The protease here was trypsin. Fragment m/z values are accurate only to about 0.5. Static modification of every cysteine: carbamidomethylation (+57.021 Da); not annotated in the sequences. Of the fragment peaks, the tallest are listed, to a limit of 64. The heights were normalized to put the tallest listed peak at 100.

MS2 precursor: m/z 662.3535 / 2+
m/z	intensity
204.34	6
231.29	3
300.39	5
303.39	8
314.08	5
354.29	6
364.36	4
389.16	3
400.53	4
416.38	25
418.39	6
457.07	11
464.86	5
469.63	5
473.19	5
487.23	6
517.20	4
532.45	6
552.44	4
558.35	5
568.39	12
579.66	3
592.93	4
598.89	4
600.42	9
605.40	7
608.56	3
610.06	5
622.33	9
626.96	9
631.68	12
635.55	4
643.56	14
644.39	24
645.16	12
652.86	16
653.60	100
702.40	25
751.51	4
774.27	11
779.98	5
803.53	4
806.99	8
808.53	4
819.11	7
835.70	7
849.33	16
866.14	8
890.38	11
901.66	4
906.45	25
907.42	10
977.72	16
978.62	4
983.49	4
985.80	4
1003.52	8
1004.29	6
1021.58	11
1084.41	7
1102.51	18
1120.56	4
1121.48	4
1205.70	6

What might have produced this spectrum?
STGTAGFGSAAIVGK [99%]

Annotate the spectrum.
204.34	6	y2
231.29	3	unassigned
300.39	5	unassigned
303.39	8	y3
314.08	5	unassigned
354.29	6	unassigned
364.36	4	unassigned
389.16	3	unassigned
400.53	4	unassigned
416.38	25	y4
418.39	6	b5
457.07	11	b6-H2O
464.86	5	unassigned
469.63	5	unassigned
473.19	5	unassigned
487.23	6	y5
517.20	4	unassigned
532.45	6	unassigned
552.44	4	unassigned
558.35	5	y6
568.39	12	y13 2+
579.66	3	unassigned
592.93	4	unassigned
598.89	4	unassigned
600.42	9	unassigned
605.40	7	unassigned
608.56	3	unassigned
610.06	5	unassigned
622.33	9	b7
626.96	9	unassigned
631.68	12	unassigned
635.55	4	unassigned
643.56	14	unassigned
644.39	24	unassigned
645.16	12	unassigned
652.86	16	unassigned
653.60	100	prec-H2O 2+
702.40	25	y8
751.51	4	unassigned
774.27	11	unassigned
779.98	5	unassigned
803.53	4	unassigned
806.99	8	unassigned
808.53	4	unassigned
819.11	7	unassigned
835.70	7	unassigned
849.33	16	y9
866.14	8	unassigned
890.38	11	b11-H2O
901.66	4	unassigned
906.45	25	y10
907.42	10	y10 isotope
977.72	16	y11
978.62	4	y11 isotope
983.49	4	unassigned
985.80	4	unassigned
1003.52	8	b12-H2O
1004.29	6	unassigned
1021.58	11	b12
1084.41	7	unassigned
1102.51	18	b13-H2O
1120.56	4	b13
1121.48	4	unassigned
1205.70	6	unassigned

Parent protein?
beta-glucosidase (M408DRAFT_332491, A0A0C3AVE9), residues 378 to 392.

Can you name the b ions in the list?
b5, b7, b12 and b13.